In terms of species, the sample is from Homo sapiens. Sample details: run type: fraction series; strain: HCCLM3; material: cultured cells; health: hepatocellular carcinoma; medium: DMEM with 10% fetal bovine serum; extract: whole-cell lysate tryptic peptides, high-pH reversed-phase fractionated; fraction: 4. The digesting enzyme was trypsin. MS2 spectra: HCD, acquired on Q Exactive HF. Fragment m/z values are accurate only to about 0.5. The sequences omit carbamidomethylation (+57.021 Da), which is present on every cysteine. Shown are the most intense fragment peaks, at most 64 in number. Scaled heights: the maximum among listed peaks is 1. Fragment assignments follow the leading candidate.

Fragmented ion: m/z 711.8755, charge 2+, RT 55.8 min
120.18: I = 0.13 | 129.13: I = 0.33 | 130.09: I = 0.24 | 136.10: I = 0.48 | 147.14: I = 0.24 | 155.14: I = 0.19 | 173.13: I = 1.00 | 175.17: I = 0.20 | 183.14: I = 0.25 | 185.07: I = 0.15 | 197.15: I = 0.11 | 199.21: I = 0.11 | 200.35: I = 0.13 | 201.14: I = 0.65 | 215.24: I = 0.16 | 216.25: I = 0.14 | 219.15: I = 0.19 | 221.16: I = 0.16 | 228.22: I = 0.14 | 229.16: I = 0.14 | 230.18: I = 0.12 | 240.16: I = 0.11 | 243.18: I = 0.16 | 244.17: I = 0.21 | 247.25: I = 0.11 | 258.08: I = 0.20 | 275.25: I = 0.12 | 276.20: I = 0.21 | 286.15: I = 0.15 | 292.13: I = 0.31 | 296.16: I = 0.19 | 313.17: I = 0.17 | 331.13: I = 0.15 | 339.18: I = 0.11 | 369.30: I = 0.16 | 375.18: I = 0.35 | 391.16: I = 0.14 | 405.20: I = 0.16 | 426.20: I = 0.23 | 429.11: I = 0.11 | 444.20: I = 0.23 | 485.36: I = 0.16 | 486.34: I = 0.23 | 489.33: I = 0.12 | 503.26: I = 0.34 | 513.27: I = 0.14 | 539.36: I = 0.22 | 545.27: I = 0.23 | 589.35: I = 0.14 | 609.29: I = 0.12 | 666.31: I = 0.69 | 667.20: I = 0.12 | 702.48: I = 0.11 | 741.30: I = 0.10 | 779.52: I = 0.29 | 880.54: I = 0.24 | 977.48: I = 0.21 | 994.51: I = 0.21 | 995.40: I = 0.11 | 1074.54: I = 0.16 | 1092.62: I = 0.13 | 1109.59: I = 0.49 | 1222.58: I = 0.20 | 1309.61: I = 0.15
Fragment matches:
- 147.14: y1
- 276.20: y2
- 375.18: y3
- 503.26: y4
- 666.31: y5
- 779.52: y6
- 880.54: y7
- 994.51: y8
- 1109.59: y9
- 1222.58: y10
- 1309.61: y11
- 201.14: b2
- 429.11: b4
- 129.13: y1-H2O
- 977.48: y8-NH3
- 183.14: b2-H2O
- 296.16: b3-H2O
- 173.13: a2
- 286.15: a3
- 136.10: immonium Y
- 667.20: y5 isotope
- 995.40: y8 isotope
Putative peptide: LSLDNTLYQVEK
Assignment confidence: 99%
Also possible: none close
Mods: none
Formula: C63H103N15O22
Theoretical neutral mass: 1421.7402 Da
Precursor error: -2.6 ppm
Share of listed intensity explained: 51%
Bond coverage: 11 of 11
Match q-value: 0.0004
Protein: Kinesin-like protein KIF16B (KIF16B, Q96L93)
Peptide ends: one end was not made by the enzyme